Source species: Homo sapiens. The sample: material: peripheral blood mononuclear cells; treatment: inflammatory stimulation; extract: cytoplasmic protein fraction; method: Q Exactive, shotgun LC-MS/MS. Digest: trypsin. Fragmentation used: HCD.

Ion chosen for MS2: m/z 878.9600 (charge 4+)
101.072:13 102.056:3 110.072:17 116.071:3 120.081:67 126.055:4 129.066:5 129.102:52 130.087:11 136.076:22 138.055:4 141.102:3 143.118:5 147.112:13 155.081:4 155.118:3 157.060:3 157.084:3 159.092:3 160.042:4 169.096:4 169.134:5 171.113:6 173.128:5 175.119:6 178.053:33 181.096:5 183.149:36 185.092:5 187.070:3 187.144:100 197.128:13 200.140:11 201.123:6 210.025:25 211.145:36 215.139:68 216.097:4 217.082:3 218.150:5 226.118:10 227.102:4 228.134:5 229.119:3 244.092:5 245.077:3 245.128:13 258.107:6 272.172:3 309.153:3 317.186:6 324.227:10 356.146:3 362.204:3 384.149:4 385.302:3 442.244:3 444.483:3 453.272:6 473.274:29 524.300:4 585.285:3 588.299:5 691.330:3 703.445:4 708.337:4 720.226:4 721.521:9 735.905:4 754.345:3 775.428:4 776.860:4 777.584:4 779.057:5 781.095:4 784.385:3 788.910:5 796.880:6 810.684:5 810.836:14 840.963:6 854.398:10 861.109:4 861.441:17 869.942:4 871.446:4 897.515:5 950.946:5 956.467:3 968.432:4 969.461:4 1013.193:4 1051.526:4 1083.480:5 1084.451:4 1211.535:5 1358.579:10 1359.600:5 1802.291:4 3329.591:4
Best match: TLFPLIEAKKKDQVTAQEIFQDNHEDGPTAK via the M+1 peak
Estimated probability: 90%
Calculated mass: 3510.7995 Da; From protein: X-ray repair cross-complementing protein 5 (XRCC5, P13010); Precursor neutral mass: 3511.811 Da (M+1 peak); Order not fixed by the main ion series: T1-L2, P4-V14, T15-I19, H24-E25, G27-T29
Peaks accounted for: a2 at 187.144, b2 at 215.139, imm. F at 120.081, y1-H2O at 129.102, y5 at 473.274, imm. H at 110.072, imm. Q at 101.072, y1 at 147.112, b2-H2O at 197.128, y2-H2O at 200.140, y1-NH3 at 130.087, y12 at 1358.579, internal-PLI at 324.227, y8 at 854.398, y2-NH3 at 201.123, internal-PLIE at 453.272, y6 at 588.299, y17++ at 950.946, y2 at 218.150, y10 at 1083.480, y5-H2O++ at 228.134, y11 at 1211.535, y9 at 968.432, imm. E at 102.056, b3 at 362.204